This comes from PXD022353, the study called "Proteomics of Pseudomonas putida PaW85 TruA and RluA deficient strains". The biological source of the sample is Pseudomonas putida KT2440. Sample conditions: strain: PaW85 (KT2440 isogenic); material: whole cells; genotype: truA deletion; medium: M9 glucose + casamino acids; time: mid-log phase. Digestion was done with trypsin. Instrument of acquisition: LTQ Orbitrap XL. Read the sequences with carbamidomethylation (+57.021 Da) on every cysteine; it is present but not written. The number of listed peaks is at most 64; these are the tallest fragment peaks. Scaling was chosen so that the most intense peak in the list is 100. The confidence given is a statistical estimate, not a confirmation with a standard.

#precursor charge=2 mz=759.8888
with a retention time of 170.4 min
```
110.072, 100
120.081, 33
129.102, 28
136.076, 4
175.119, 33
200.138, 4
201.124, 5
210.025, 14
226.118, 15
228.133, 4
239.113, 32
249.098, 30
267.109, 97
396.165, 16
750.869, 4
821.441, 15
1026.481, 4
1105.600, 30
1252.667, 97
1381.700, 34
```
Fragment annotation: y1 +R at 175.119 | y9 at 1105.600 | y10 +F at 1252.667 | y11 +E at 1381.700 | b2 +HE at 267.109 | b2-H2O at 249.098 | b3-H2O at 396.165 | a2 at 239.113 | int NL-CO at 200.138 | int NL at 228.133 | immonium H at 110.072 | immonium F at 120.081 | immonium Y at 136.076
Match: HEFGNLYEQLLR
ID confidence: fairly confident
PTMs: none
Chemical formula: C69H103N19O20
Share of listed intensity explained: 86%
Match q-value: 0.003
Species: Pseudomonas putida
Measured neutral mass: 1517.763 Da